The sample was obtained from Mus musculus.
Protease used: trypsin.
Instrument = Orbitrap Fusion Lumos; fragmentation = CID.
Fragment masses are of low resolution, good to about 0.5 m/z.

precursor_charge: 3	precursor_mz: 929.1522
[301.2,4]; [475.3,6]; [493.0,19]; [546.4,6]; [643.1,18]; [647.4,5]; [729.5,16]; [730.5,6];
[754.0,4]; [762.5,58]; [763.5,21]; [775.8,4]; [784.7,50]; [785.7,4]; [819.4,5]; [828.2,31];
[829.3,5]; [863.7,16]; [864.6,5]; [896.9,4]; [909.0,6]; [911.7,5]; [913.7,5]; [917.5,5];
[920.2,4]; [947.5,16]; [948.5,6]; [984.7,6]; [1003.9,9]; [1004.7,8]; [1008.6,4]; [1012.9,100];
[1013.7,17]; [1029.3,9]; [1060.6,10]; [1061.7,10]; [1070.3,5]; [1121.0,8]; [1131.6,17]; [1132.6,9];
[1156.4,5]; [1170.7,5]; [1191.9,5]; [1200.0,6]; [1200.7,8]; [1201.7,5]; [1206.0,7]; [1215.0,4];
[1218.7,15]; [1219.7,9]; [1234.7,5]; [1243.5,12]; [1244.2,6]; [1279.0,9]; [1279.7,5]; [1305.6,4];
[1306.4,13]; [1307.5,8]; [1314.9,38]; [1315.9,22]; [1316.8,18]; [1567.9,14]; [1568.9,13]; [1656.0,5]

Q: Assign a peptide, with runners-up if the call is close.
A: (+229.16)-ASSATDGQLASPGENGEVRPGQAK(+229.16)
Probability: 99%

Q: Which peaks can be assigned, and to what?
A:
b1: 301.2
b3: 475.3
y7++: 493.0
b4: 546.4
y10++: 643.1
b5: 647.4
y5: 729.5
y5 isotope: 730.5
b6: 762.5
b6 isotope: 763.5
y13++: 784.7
b7: 819.4
y14++: 828.2
y15++: 863.7
y16++: 920.2
b8: 947.5
b8 isotope: 948.5
y7: 984.7
y18++: 1012.9
b19++: 1029.3
b9: 1060.6
y19++: 1070.3
y20++: 1121.0
b10: 1131.6
b10 isotope: 1132.6
y21++: 1156.4
b11-H2O: 1200.7
b11: 1218.7
b11 isotope: 1219.7
y23++: 1243.5
y13: 1567.9
y13 isotope: 1568.9

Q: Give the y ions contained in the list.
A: y5, y7, y10, y13, y14, y15, y16, y18, y19, y20, y21 and y23.

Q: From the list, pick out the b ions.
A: b1, b3, b4, b5, b6, b7, b8, b9, b10, b11 and b19.